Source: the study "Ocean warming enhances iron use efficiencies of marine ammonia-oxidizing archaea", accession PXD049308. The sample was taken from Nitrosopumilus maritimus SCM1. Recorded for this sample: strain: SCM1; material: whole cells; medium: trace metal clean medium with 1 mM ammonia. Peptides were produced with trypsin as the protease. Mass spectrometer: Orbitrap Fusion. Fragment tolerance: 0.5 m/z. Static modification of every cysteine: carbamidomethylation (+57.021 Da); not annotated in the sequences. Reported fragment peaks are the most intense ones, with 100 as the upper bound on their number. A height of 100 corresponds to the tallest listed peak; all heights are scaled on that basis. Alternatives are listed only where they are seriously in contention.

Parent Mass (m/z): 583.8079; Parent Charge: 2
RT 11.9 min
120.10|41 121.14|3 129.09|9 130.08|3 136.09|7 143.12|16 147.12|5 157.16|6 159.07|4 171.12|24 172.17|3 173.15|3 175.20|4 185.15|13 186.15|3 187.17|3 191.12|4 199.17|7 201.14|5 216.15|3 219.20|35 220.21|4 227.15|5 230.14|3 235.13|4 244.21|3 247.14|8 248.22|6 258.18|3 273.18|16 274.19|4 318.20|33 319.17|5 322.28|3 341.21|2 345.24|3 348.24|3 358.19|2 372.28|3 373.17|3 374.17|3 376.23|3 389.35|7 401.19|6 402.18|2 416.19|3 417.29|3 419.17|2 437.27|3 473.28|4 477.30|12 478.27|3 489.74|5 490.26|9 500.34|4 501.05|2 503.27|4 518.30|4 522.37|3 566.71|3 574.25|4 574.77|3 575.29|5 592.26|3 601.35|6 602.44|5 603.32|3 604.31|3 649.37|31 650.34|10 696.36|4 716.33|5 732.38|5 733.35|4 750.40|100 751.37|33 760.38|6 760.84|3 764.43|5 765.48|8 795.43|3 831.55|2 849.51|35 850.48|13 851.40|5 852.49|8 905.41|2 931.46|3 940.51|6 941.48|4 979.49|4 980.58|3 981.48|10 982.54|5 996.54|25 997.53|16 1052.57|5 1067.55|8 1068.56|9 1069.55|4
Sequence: VADDIYNTKK, 0.90
Modifications: none | Chemical formula: C51H83N13O18 | Theoretical neutral mass: 1165.5979 Da | Share of listed intensity explained: 21% | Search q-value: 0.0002 | From protein: Ornithine cyclodeaminase (Nmar_0863, A9A1C4) | Species: Nitrosopumilus maritimus | Observed mass: 1165.601 Da | Stretches of unproven order: I5-Y6, T8-K9
Matched peaks:
129.09,y1-18
136.09,immonium Y
143.12,a2
147.12,y1
171.12,b2
318.20,y5-18^2
376.23,y3
401.19,b4
473.28,y4-17
490.26,y4
979.49,y8-17
996.54,y8
997.53,y8+i
1067.55,y9